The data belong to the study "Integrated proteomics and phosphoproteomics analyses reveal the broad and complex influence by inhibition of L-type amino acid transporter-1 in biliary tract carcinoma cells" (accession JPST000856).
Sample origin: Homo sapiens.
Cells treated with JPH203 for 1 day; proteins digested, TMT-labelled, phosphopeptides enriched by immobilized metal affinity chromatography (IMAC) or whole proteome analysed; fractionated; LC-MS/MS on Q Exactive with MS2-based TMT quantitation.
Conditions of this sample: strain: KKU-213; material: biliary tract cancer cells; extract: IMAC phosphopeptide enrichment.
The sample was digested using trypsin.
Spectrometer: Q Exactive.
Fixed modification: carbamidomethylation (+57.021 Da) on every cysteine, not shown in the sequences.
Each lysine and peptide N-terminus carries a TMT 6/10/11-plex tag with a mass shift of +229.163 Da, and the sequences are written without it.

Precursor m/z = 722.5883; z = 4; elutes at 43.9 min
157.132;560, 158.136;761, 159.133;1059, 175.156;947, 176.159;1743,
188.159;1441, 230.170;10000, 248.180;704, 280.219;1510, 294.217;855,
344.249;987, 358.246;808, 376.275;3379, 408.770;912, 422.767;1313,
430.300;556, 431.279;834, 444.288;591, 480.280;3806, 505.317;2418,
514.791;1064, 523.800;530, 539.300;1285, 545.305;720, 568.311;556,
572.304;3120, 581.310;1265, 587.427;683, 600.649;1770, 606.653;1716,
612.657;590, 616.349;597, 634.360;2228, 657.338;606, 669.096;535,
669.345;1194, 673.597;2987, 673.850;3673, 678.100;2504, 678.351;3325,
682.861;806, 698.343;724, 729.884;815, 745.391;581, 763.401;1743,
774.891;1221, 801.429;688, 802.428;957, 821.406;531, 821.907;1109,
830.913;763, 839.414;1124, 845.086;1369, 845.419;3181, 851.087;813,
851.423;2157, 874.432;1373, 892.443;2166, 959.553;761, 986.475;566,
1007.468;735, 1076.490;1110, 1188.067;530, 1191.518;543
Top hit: KQEDS[+79.9663]DKDS[+79.9663]DEEEEK, near certain
Chemical formula: C102[13C]16H193N23[15N]4O51P2; Calculated monoisotopic mass: 2886.3232 Da; Precursor error: +0.3 ppm; Bonds covered: 10 of 14; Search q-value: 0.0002; From protein: AT-rich interactive domain-containing protein 4A (ARID4A, P29374); Precursor neutral mass: 2886.324 Da; Order not fixed by the main ion series: S5-S9
What each peak is: 376.28 y1, 505.32 y2, 634.36 y3, 763.40 y4, 892.44 y5, 1007.47 y6, 587.43 b1, 294.22 b1^2, 358.25 b2^2, 422.77 b3^2, 959.55 b4, 480.28 b4^2, 616.35 y3-18, 745.39 y4-18, 874.43 y5-18, 1076.49 y7-98, 1191.52 y8-98, 774.89 y9-98^2, 514.79 b5-98^2, 572.30 b6-98^2, 230.17 cleaved tag